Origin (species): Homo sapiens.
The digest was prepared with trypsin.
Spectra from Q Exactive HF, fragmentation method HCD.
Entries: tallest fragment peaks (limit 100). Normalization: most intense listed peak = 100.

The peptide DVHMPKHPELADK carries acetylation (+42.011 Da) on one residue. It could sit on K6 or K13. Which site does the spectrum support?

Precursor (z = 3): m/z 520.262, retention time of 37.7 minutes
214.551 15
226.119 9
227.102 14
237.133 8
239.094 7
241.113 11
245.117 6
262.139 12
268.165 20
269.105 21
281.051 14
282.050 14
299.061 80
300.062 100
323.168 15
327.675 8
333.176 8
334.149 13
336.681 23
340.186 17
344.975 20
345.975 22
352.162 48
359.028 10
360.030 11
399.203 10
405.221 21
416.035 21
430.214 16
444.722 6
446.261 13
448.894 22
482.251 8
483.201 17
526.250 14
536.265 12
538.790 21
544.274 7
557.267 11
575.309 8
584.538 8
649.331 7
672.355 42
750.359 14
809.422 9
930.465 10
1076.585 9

Site = K6; peptide = DVHMPK(ac)HPELADK. The ion evidence from y6++ at 336.681, y6+ at 672.355 and b6+ at 750.359 matches a modified K6 and not a modification on K13.

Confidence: high, 99%
Fragment ions: b3+ at 352.162, y6+ at 672.355, y6++ at 336.681, y11+++ at 448.894, y9++ at 538.790, PK(ac)H internal at 405.221, b4+ at 483.201, PEL internal at 340.186, PELAD internal at 526.250, b6+ at 750.359, y4+ at 446.261, b3-H2O+ at 334.149, HMPK(ac) internal at 536.265, y2+ at 262.139, b9++ at 557.267, MPK(ac) internal at 399.203, y9+ at 1076.585, y7+ at 809.422, y3+ at 333.176, y6-H2O++ at 327.675, y5+ at 575.309